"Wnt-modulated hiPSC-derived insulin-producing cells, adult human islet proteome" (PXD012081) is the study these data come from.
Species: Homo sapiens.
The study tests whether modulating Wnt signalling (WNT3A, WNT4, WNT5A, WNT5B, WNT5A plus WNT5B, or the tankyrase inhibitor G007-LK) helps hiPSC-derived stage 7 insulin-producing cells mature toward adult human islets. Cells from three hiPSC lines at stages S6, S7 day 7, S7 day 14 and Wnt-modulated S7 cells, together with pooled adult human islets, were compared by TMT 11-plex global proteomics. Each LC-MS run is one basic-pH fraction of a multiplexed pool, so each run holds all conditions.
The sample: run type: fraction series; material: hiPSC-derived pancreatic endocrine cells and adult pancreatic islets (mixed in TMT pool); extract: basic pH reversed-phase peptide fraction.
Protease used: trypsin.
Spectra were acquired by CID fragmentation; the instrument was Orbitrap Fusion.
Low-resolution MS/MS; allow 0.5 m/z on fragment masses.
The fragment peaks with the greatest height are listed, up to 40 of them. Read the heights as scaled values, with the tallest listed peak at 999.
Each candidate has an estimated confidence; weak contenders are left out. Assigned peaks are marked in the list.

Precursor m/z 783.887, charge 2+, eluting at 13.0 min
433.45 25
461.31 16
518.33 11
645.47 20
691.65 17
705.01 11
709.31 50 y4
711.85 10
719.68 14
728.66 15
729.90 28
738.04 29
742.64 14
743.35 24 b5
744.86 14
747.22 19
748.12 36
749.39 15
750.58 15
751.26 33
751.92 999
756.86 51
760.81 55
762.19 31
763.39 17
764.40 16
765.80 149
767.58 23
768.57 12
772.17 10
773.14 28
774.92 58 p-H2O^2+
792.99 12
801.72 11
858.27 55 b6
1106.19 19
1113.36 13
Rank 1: [TMT6plex]-C[Carbamidomethyl]AGPQDM[Oxidation]EGK[TMT6plex] - 90%
Chemical formula: C58[13C]8H109N15[15N]2O22S2 | Intensity explained: 9% | Bonds covered: 2 of 9 | Neutral mass: 1565.759 Da